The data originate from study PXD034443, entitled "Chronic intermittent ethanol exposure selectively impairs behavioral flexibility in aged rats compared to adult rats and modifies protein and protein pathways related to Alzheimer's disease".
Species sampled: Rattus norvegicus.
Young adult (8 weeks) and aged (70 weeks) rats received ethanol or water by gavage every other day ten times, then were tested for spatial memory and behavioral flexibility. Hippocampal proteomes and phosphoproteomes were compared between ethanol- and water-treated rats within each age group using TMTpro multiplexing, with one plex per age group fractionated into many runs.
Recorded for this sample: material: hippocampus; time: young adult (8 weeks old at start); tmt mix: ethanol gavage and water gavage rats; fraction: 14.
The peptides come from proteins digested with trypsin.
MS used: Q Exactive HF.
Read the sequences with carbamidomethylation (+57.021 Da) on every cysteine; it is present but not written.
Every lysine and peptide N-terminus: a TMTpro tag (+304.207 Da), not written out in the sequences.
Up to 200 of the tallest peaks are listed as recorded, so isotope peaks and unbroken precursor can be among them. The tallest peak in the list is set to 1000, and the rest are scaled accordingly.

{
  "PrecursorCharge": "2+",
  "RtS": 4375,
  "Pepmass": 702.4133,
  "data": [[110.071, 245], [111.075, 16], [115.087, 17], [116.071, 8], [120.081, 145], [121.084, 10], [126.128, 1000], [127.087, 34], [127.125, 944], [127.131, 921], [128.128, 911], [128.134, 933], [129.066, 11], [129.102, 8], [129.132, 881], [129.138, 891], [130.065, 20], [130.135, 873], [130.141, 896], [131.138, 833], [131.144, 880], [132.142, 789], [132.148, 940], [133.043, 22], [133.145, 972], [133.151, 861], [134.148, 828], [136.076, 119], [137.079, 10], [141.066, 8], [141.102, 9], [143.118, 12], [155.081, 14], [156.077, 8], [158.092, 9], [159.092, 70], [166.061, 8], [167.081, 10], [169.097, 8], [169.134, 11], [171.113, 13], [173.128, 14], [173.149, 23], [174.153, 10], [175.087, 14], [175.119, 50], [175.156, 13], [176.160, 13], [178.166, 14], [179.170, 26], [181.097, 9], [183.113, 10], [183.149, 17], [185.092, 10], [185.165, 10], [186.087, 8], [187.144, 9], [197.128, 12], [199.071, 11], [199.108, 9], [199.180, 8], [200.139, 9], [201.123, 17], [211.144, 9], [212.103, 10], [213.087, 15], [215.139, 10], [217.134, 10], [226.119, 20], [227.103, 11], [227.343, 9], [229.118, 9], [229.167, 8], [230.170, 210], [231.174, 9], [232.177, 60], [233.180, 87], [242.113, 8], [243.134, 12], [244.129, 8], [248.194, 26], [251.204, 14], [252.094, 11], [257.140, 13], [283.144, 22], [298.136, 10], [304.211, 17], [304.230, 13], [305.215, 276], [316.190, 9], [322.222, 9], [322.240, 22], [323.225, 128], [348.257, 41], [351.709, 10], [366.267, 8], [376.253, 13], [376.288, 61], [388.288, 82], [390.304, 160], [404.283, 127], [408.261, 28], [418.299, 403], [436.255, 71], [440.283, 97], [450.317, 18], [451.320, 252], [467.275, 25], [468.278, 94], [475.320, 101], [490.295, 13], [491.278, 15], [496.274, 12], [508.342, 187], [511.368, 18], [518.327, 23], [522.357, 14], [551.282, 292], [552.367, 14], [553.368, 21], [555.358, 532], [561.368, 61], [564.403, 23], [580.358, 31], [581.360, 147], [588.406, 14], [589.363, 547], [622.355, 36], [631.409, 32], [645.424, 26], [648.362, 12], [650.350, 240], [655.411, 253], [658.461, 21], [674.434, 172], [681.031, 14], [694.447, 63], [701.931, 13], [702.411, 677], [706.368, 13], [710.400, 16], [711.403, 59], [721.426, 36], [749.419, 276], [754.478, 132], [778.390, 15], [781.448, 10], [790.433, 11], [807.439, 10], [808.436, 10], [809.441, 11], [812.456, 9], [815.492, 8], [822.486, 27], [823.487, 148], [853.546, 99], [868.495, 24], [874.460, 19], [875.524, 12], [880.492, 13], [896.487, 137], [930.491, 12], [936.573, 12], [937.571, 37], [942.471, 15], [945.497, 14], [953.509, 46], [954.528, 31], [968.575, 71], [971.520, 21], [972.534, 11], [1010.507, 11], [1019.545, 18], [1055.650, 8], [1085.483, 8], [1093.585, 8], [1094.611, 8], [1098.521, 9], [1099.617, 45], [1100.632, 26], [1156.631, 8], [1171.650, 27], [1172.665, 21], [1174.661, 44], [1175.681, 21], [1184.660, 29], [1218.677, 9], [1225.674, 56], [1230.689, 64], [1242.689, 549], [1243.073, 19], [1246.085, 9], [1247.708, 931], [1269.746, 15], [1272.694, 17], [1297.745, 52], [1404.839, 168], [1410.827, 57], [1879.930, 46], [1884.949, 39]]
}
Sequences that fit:
#1 MDVVFGK (prob. 99%)
Modified residues: only the fixed ones
Chemical formula: C52[13C]14H108N10[15N]4O16S
Calculated monoisotopic mass: 1402.8140 Da
Backbone bonds with an ion: 6 of 6
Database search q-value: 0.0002
Observed mass: 1402.812 Da
Assignments: 120.081: imm. F, 121.084: imm. F iso1, 126.128: reporter ion, 127.125: reporter ion, 127.131: reporter ion, 128.128: reporter ion, 128.134: reporter ion, 129.132: reporter ion, 129.138: reporter ion, 130.135: reporter ion, 130.141: reporter ion, 131.138: reporter ion, 131.144: reporter ion, 132.142: reporter ion, 132.148: reporter ion, 133.145: reporter ion, 133.151: reporter ion, 134.148: reporter ion, 305.215: intact tag, 408.261: a1, 436.255: b1, 451.320: y1, 508.342: y2, 551.282: b2, 622.355: a3, 650.350: b3, 655.411: y3, 702.411: parent++, 721.426: a4, 749.419: b4, 754.478: y4, 853.546: y5, 868.495: a5, 896.487: b5, 953.509: b6, 968.575: y6